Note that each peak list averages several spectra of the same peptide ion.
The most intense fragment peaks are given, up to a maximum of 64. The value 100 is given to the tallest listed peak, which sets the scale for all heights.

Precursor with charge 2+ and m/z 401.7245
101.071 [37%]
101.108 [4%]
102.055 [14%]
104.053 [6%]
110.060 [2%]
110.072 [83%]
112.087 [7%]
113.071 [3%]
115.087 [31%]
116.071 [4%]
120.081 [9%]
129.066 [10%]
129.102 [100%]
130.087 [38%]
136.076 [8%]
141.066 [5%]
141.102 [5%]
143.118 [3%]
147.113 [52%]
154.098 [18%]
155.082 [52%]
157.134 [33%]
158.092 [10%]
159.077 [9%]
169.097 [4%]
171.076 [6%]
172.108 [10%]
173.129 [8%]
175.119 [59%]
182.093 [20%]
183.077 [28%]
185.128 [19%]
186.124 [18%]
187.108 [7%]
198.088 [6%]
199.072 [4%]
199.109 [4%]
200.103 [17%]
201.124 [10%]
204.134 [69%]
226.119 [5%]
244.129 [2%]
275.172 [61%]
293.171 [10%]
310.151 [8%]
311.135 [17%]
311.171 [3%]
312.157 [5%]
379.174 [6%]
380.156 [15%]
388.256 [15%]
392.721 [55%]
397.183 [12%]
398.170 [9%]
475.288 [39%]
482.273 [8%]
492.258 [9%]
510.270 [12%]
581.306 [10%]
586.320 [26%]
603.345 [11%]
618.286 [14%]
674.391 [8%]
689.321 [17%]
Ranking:
1) QAQSLAGK (near certain, 99%)
Modified residues: none
Bond coverage: 6 of 7
Protein match: Glucans biosynthesis protein G (mdoG, P33136)
Species: Escherichia coli
Explained peaks: 147.113 y1, 204.134 y2, 275.172 y3, 388.256 y4, 475.288 y5, 603.345 y6, 200.103 b2, 129.102 y1-H2O, 130.087 y1-NH3, 186.124 y2-H2O, 187.108 y2-NH3, 586.320 y6-NH3, 293.171 y6-H2O(2+), 182.093 b2-H2O, 183.077 b2-NH3, 310.151 b3-H2O, 311.135 b3-NH3, 397.183 b4-H2O, 398.170 b4-NH3, 510.270 b5-H2O, 581.306 b6-H2O, 101.071 a1, 172.108 a2, 392.721 precursor-H2O(2+), 129.066 internal AG, 157.134 internal LA-CO, 173.129 internal SL-CO, 185.128 internal LA, 201.124 internal SL, 101.108 imm. K

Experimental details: Sample origin: Escherichia coli. Fragmentation technique: HCD.